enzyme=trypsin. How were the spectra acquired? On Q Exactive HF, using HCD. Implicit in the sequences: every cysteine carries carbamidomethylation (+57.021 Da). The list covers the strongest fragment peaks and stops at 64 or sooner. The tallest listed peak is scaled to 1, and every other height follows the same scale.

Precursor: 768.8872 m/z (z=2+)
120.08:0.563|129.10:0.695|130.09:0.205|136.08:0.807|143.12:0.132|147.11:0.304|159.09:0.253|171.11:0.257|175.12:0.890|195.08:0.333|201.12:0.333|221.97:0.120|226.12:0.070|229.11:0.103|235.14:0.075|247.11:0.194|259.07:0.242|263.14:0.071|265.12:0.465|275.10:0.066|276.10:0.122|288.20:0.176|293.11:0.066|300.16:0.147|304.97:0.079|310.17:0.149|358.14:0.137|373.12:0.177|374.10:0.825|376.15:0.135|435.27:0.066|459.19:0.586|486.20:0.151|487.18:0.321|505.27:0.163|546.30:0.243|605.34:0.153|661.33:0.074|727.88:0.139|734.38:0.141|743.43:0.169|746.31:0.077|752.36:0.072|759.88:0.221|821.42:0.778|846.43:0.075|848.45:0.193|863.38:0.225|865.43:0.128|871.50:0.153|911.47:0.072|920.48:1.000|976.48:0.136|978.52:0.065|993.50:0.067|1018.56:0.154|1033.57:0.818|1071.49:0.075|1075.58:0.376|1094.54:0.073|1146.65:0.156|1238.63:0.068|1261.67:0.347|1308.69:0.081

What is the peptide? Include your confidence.
QM(+15.99)DIIVSEVSMIR, 99%

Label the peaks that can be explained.
175.12 [y1]; 259.07 [b2-NH3]; 276.10 [b2]; 288.20 [y2]; 373.12 [b3-H2O]; 374.10 [b3-NH3]; 376.15 [internal M(+15.99)DI]; 486.20 [b4-H2O]; 487.18 [b4-NH3]; 605.34 [y5]; 734.38 [y6]; 759.88 [precursor-H2O(2+)]; 821.42 [y7]; 920.48 [y8]; 1033.57 [y9]; 1146.65 [y10]; 1261.67 [y11]

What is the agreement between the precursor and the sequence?
Error -5.8 ppm vs. calculated m/z 768.8917.

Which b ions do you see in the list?
b2.

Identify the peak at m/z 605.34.
Assignment for m/z 605.34: y5, i.e. the last 5 residues (VSMIR), charge 1+.

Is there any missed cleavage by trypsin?
There are none.